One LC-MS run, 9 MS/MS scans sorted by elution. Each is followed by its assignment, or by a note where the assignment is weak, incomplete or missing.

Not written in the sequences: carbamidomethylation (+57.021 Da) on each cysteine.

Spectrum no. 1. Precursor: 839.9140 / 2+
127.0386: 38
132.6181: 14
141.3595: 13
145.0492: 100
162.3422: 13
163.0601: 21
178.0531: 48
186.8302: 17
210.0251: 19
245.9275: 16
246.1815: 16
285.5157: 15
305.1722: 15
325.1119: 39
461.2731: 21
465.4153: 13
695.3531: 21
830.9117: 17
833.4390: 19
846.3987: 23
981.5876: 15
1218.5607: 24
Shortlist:
* TSTPSTRN(+0.98)GTVDSQVK (likely, 80%)
Measured neutral mass: 1677.813 Da
Labelled peaks: y2 246.1815, y4 461.2731, y13++ 695.3531, parent-H2O++ 830.9117, y8 833.4390, b8 846.3987, b12 1218.5607

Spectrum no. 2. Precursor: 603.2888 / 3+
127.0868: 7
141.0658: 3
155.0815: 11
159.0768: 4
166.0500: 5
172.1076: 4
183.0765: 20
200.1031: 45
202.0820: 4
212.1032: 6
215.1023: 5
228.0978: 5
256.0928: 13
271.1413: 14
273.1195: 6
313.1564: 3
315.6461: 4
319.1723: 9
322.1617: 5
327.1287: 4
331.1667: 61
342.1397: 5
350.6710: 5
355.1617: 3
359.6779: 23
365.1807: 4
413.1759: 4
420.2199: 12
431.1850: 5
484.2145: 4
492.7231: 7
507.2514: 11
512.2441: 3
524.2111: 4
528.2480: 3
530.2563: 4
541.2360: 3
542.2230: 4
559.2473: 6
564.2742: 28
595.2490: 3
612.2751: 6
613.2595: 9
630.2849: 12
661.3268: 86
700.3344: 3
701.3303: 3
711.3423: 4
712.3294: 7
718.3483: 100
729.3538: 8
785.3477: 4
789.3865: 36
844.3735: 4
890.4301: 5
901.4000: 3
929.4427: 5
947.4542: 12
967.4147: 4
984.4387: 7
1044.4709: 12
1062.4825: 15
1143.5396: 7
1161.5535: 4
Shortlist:
* DDQNSNNKKLSGSSSAR (unlikely, 35%)
* NHM(+15.99)AQRETRFGGSSGR selected as M+1 (unlikely, 5%)
More than one peptide fits the precursor and some of the fragments.
Measured neutral mass: 1806.845 Da
Labelled peaks (best match): y4 420.2199, y5 507.2514, y6 564.2742, b9 1044.4709

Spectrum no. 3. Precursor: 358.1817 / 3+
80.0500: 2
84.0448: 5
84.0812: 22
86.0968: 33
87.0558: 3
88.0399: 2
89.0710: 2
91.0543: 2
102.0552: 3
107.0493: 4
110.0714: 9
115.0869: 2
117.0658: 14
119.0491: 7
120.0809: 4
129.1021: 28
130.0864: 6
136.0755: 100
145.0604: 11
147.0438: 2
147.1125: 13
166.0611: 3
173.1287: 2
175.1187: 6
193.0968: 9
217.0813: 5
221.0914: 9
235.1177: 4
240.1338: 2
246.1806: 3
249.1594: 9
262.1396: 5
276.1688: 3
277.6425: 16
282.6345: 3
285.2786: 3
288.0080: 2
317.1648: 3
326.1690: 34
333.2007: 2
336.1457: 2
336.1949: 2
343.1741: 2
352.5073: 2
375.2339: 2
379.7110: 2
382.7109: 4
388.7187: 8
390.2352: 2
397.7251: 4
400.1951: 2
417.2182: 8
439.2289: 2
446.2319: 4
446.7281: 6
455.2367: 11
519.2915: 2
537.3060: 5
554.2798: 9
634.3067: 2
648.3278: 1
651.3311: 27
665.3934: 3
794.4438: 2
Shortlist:
* SGYLPHNQR selected as M+1 (probable, 90%)
Calculated monoisotopic mass: 1070.5257 Da | Explained intensity: 60% | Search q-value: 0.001 | Measured neutral mass: 1071.523 Da (M+1 peak) | Stretches of unproven order: S1-G2, N7-Q8
Labelled peaks: imm(Q-NH3) 84.0448, imm(L/I) 86.0968, imm(N) 87.0558, imm(H) 110.0714, a2 117.0658, imm(Y) 136.0755, b2 145.0604, y1 175.1187, GY-CO internal 193.0968, GY internal 221.0914, PH internal 235.1177, y4++ 277.6425, y5++ 326.1690, y6++ 382.7109, y3-NH3 400.1951, y3 417.2182, y4 554.2798, y5-NH3 634.3067, y5 651.3311

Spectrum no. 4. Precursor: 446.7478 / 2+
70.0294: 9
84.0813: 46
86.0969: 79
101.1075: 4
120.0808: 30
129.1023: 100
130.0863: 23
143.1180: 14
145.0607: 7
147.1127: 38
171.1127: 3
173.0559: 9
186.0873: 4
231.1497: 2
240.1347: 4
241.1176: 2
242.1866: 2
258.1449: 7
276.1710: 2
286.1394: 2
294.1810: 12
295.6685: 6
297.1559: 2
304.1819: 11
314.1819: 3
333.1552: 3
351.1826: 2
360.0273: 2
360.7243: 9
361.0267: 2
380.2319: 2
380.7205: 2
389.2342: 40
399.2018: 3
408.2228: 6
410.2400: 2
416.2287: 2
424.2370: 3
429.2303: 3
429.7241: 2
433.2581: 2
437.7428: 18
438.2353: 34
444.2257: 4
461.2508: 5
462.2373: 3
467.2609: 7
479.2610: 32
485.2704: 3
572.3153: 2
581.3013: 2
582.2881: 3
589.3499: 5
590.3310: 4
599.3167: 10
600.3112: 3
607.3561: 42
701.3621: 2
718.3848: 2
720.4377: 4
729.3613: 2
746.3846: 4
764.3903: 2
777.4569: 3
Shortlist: unknown
Measured neutral mass: 891.481 Da

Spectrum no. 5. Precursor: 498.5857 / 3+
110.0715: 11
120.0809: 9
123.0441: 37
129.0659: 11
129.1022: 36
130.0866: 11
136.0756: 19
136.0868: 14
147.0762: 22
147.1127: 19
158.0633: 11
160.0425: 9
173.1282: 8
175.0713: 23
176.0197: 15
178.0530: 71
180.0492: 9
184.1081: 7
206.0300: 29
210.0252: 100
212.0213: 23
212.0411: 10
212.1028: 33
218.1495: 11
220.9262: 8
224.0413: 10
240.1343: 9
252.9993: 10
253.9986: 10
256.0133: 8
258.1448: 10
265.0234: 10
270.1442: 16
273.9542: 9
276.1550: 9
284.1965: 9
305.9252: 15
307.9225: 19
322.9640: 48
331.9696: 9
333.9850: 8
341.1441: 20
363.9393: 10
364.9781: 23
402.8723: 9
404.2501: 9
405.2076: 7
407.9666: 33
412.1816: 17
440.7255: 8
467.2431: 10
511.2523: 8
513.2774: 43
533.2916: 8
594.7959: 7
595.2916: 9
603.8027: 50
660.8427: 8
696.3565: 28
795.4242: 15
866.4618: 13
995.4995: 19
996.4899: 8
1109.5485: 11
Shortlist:
* SSLPNEAVYEKEK (confident, 99%)
Calculated monoisotopic mass: 1492.7409 Da | Explained intensity: 34% | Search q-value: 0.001 | Measured neutral mass: 1492.735 Da | Stretches of unproven order: none
Labelled peaks: y1-H2O 129.1022, y1-NH3 130.0866, imm(Y) 136.0756, a2 147.0762, y1 147.1127, b2 175.0713, y2-H2O 258.1448, b3-H2O 270.1442, y2 276.1550, PNE internal 341.1441, y10+++ 402.8723, y3 404.2501, PNEA internal 412.1816, PNEAV internal 511.2523, y4 533.2916, y10-H2O++ 594.7959, y10-NH3++ 595.2916, y10++ 603.8027, y5 696.3565, y6 795.4242, y7 866.4618, y8 995.4995, y9 1109.5485

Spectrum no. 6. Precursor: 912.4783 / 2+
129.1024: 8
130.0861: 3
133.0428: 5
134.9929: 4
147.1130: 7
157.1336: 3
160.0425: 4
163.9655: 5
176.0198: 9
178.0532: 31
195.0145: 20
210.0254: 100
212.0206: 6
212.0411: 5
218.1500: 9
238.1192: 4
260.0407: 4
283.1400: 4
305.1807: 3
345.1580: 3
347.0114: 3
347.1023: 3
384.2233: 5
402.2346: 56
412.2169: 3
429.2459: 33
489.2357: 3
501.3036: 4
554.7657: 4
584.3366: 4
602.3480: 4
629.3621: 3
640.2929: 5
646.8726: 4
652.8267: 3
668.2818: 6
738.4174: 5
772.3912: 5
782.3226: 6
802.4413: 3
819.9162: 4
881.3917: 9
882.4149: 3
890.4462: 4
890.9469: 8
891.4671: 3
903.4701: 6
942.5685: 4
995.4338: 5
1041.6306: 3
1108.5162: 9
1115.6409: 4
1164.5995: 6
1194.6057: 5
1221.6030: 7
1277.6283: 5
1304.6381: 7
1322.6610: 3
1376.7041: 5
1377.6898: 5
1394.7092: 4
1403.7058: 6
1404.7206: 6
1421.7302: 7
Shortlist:
* ALCADHNVNLITVPSAK selected as M+1 (confident, 99%)
Calculated monoisotopic mass: 1821.9407 Da | Explained intensity: 41% | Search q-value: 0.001 | Measured neutral mass: 1822.942 Da (M+1 peak) | Stretches of unproven order: A1-L2, A4-D5
Labelled peaks: y1-H2O 129.1024, y1-NH3 130.0861, imm(C(cam)) 133.0428, y1 147.1130, a2 157.1336, y2 218.1500, y3 305.1807, b3 345.1580, CAD internal 347.1023, y4-H2O 384.2233, y4 402.2346, y5 501.3036, b10++ 554.7657, y6-H2O 584.3366, y6 602.3480, y12++ 646.8726, b12-H2O++ 652.8267, b6 668.2818, b7 782.3226, y15++ 819.9162, b8 881.3917, parent-NH3++ 903.4701, y9 942.5685, b9 995.4338, y10 1041.6306, b10 1108.5162, b11 1221.6030, b12-H2O 1304.6381, b12 1322.6610, b13-H2O 1403.7058, b13-H2O iso1 1404.7206, b13 1421.7302

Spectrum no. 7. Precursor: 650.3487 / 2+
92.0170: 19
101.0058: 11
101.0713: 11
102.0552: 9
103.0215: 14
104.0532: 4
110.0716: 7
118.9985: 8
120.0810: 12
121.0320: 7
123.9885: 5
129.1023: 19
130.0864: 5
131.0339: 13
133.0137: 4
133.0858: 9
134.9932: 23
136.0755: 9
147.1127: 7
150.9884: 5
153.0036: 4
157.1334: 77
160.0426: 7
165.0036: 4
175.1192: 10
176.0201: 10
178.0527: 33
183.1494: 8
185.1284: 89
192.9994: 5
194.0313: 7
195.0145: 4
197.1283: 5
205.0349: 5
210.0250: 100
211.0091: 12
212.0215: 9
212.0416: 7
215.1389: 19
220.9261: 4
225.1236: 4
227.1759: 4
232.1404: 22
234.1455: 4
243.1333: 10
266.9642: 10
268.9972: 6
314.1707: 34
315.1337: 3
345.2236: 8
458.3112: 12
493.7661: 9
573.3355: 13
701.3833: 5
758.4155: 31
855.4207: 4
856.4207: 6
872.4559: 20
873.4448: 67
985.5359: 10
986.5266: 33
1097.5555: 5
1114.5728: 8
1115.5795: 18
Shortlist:
* ALELN(+0.98)GQDLLGR (confident, 99%)
Calculated monoisotopic mass: 1298.6830 Da | Explained intensity: 51% | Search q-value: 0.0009 | Measured neutral mass: 1298.683 Da | Stretches of unproven order: A1-L2, G6-Q7
Labelled peaks: imm(Q) 101.0713, imm(E) 102.0552, a2 157.1334, y1 175.1192, b2 185.1284, LE-CO internal 215.1389, LE-H2O internal 225.1236, LL internal 227.1759, y2 232.1404, LE internal 243.1333, b3 314.1707, y3 345.2236, y4 458.3112, y9++ 493.7661, y5 573.3355, y7 758.4155, y8-NH3 856.4207, y8 873.4448, y9 986.5266, y10-H2O 1097.5555, y10 1115.5795

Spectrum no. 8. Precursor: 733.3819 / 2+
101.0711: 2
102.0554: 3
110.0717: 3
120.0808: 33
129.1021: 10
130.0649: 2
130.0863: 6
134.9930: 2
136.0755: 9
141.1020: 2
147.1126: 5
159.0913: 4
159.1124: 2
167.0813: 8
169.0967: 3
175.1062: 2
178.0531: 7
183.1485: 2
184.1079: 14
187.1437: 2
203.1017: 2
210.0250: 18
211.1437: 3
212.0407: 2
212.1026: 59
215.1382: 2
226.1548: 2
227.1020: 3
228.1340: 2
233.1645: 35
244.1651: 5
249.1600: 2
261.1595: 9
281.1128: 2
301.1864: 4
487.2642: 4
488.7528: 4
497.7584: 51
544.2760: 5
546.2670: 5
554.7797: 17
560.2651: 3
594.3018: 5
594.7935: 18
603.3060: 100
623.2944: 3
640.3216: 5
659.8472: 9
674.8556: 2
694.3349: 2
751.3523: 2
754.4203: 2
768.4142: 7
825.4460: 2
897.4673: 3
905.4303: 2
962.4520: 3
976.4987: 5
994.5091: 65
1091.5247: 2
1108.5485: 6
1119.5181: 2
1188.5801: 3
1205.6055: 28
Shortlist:
* FLPNPEKH(+15.99)WGPK (likely, 70%)
* FLPNPEKHW(+15.99)GPK (unlikely, 5%)
Localization is not certain.
Measured neutral mass: 1464.749 Da
Labelled peaks (best match): imm(E) 102.0554, imm(H) 110.0717, imm(F) 120.0808, y1-H2O 129.1021, y1-NH3 130.0863, y1 147.1126, imm(W) 159.0913, LP-CO internal 183.1485, PN-CO internal 184.1079, LP internal 211.1437, PN internal 212.1026, y2-H2O 226.1548, PE internal 227.1020, a2 233.1645, y2 244.1651, b2 261.1595, y3 301.1864, y4 487.2642, y8-H2O++ 488.7528, y8++ 497.7584, y9-NH3++ 546.2670, y9++ 554.7797, y10-H2O++ 594.3018, y10-NH3++ 594.7935, y10++ 603.3060, y5-NH3 623.2944, y5 640.3216, y11++ 659.8472, PEKH(+15.99)W internal 694.3349, PEKH(+15.99)WG internal 751.3523, y6 768.4142, y8-H2O 976.4987, y8 994.5091, y9-NH3 1091.5247, y9 1108.5485, y10-NH3 1188.5801, y10 1205.6055

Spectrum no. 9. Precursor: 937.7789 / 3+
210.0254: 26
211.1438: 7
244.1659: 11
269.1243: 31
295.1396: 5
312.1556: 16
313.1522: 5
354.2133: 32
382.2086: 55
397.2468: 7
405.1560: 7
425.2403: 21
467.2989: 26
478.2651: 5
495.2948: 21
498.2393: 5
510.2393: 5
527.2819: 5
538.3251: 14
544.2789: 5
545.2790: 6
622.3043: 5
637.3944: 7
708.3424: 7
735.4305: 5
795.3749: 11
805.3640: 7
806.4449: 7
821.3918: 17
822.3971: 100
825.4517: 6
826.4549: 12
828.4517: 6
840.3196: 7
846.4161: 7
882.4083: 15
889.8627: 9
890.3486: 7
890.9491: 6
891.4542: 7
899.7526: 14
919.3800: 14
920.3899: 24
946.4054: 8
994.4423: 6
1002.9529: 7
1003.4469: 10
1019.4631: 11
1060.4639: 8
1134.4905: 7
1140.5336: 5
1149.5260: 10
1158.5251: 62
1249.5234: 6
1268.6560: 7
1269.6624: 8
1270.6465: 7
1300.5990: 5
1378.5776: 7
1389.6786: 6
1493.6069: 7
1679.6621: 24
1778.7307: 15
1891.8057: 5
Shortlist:
* IPGNIPVDIIVGEDEDDHSSSGQNFR selected as M+1 (confident, 99%)
Calculated monoisotopic mass: 2809.3155 Da | Explained intensity: 60% | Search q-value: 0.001 | Measured neutral mass: 2810.315 Da (M+1 peak) | Stretches of unproven order: G3-N4, P6-V7, G12-E13, S21-R26
Labelled peaks: b2 211.1438, PGN internal 269.1243, PVD internal 312.1556, a4 354.2133, b4 382.2086, IPVD internal 425.2403, a5 467.2989, b5-NH3 478.2651, b5 495.2948, y9++ 510.2393, PVDII internal 538.3251, PVDIIV internal 637.3944, y6 708.3424, y7 795.3749, b8 806.4449, y15++ 840.3196, y8 882.4083, y16++ 889.8627, y25+++ 899.7526, y17++ 946.4054, y18-NH3++ 994.4423, y18++ 1002.9529, y18++ iso1 1003.4469, y9 1019.4631, y19++ 1060.4639, y10 1134.4905, y21-H2O++ 1149.5260, y21++ 1158.5251, y11 1249.5234, y24++ 1300.5990, y12 1378.5776, y13 1493.6069, y15 1679.6621, y16 1778.7307, y17 1891.8057

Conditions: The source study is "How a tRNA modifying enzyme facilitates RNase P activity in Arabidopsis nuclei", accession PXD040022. Organism of origin: Nicotiana benthamiana. Transient expression in N. benthamiana leaves; anti-HA and/or anti-FLAG immunoprecipitation; eluted proteins trypsin digested; nanoLC-ESI-MS/MS on Q Exactive Plus. Proteins were proteolysed with trypsin.